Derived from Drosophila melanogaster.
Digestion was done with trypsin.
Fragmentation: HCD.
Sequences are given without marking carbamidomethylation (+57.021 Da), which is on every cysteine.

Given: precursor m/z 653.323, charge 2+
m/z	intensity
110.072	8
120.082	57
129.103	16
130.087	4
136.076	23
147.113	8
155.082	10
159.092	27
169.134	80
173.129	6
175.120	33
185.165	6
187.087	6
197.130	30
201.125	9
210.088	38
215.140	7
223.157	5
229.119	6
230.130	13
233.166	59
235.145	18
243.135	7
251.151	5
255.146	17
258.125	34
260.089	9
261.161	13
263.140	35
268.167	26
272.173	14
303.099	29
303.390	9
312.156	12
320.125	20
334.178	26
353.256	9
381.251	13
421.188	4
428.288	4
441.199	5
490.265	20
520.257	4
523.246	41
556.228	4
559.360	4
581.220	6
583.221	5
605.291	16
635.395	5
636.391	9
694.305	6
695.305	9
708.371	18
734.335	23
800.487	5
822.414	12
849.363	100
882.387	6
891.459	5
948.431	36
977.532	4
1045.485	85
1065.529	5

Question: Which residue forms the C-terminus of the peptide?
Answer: Arginine, R.

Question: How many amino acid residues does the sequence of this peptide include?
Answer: It has 11 residues.

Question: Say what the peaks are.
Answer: 175.120 y1, 490.265 y4, 605.291 y5, 734.335 y6, 849.363 y7, 948.431 y8, 1045.485 y9, 523.246 y9²⁺, 261.161 b2, 233.166 a2, 169.134 internal-PV-CO, 173.129 internal-TV-CO, 197.130 internal-PV, 201.125 internal-TV, 312.156 internal-PVD, 441.199 internal-PVDE, 556.228 internal-PVDED, 120.082 imm(F)

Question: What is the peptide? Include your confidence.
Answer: FLPVDEDTVDR
Chance of being right: 99%
Likely also present: SGDYWLCNCK (2+, m/z 651.77): 147.113 y1, 260.089 b3, 421.188 y3, 581.220 y4, 694.305 y5